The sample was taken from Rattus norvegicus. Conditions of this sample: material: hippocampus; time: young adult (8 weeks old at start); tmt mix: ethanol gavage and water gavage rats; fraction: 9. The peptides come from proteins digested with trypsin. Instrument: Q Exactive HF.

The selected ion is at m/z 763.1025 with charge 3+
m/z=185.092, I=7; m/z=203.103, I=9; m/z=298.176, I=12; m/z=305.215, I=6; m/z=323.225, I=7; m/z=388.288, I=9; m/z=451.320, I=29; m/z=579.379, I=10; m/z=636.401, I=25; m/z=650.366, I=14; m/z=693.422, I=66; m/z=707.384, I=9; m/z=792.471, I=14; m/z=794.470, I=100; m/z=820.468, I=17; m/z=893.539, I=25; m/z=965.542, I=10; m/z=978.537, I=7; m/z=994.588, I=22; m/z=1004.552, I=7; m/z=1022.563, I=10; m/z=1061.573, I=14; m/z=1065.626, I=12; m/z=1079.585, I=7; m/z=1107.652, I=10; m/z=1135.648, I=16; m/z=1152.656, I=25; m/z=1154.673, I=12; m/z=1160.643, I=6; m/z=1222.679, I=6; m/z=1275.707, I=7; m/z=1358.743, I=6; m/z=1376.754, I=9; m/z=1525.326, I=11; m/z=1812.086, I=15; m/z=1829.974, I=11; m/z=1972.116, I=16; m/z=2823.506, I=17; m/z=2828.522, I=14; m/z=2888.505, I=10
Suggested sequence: TTIC[Carbamidomethyl]GK[TMTpro]GLSATVTGGQK[TMTpro] 0.99
Calculated monoisotopic mass: 2286.2863 Da
Precursor error: -0.3 ppm
Explained intensity: 75%
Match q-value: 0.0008
Precursor neutral mass: 2286.286 Da
Peak labels:
m/z 451.32: y1+
m/z 579.38: y2+
m/z 636.40: y3+
m/z 693.42: y4+
m/z 794.47: y5+
m/z 893.54: y6+
m/z 994.59: y7+
m/z 1065.63: y8+
m/z 1152.66: y9+
m/z 1812.09: y13+
m/z 1972.12: y14+
m/z 203.10: b2+
m/z 965.54: b6+
m/z 1022.56: b7+
m/z 1135.65: b8+
m/z 1222.68: b9+
m/z 185.09: b2-H2O+
m/z 298.18: b3-H2O+
m/z 1004.55: b7-H2O+
m/z 1275.71: b10-H2O+
m/z 1376.75: b11-H2O+
m/z 1107.65: a8+
m/z 650.37: C[Carbamidomethyl]GK[TMTpro] internal
m/z 707.38: C[Carbamidomethyl]GK[TMTpro]G internal
m/z 305.22: tag ion